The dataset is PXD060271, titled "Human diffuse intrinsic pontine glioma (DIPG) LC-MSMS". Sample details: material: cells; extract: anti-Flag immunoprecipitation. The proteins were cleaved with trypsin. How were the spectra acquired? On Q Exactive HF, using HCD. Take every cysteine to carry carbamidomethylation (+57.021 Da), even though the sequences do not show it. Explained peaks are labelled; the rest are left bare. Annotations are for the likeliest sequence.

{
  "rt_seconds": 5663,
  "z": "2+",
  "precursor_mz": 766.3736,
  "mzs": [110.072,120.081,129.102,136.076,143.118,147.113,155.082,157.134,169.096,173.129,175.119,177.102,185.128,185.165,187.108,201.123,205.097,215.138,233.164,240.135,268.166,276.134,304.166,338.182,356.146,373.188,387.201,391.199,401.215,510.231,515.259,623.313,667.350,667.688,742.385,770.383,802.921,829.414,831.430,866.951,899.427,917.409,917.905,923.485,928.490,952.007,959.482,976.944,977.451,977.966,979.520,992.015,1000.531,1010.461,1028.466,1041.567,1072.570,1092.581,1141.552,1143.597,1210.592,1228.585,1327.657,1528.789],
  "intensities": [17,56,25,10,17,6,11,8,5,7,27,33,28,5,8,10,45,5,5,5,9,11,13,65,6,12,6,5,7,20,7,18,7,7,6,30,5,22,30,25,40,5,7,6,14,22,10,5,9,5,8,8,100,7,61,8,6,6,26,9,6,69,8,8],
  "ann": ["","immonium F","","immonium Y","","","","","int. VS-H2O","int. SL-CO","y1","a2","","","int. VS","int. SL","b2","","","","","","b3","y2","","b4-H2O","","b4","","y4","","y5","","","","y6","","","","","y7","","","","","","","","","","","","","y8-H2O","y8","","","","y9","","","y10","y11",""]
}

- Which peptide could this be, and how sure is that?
  GFVSLEEFLGDYR
Reliability: 0.99

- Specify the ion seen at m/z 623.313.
  m/z 623.313 is y5: the last 5 residues (LGDYR), charge 1+.

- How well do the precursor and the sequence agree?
  The calculated value is m/z 766.3750, and the resulting error is -1.8 ppm.